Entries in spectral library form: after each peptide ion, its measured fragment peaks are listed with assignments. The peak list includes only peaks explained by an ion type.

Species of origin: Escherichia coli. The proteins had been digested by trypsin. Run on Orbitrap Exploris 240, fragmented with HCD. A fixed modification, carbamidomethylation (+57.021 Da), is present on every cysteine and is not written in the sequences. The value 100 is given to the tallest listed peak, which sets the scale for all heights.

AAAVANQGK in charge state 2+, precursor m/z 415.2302
101.0712|14 <imm Q>; 115.0866|84 <a2>; 129.1028|25 <y1-H2O>
143.0816|100 <b2>; 143.1177|40 <int(AV-CO)>; 147.1130|9 <y1>
171.1135|14 <int(AV)>; 204.1345|12 <y2>; 214.1187|37 <b3>
315.1683|9 <y3-NH3>; 332.1958|10 <y3>; 446.2387|20 <y4>
517.2729|77 <y5>; 616.3428|43 <y6>; 687.3801|53 <y7>
758.4162|9 <y8>
Conf.: 99%